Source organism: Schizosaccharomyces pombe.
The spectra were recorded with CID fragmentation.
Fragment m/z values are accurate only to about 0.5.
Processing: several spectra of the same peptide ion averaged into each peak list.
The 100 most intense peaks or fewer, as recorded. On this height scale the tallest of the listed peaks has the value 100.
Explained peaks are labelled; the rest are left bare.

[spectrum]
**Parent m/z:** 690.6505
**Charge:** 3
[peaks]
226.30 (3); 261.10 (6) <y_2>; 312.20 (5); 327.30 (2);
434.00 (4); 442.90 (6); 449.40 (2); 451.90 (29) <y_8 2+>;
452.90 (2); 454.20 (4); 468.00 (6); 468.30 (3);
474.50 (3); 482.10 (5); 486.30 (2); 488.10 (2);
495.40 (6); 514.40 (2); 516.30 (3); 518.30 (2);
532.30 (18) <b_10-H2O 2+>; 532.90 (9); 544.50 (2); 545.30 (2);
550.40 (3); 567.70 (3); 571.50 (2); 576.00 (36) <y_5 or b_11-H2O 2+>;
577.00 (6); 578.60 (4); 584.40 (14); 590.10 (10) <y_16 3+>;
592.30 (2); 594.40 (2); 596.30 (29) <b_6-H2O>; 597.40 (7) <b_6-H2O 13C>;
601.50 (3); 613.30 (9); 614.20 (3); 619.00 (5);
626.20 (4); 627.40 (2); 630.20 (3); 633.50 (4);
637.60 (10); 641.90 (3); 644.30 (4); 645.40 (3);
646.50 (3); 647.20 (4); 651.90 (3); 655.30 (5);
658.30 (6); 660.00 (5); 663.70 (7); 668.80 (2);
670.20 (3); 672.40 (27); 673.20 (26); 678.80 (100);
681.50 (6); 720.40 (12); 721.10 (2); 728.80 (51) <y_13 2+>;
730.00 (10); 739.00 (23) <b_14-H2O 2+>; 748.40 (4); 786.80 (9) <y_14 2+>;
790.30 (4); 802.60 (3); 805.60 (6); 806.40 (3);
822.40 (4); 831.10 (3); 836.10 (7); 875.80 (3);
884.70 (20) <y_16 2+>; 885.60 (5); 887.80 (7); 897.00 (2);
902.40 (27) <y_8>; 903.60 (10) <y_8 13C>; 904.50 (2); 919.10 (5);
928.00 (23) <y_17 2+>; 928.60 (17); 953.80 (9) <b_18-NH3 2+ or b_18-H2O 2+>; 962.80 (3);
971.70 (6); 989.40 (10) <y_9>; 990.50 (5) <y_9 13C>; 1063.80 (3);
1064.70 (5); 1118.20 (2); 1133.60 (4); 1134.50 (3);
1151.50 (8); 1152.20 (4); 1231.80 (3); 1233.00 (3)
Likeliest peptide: QSSPVDSHNESPNDTTINK 99%
Calculated mass: 2068.9298 Da; Bonds covered: 7 of 18; From protein: Transcription elongation factor spt5 (spt5, O13936)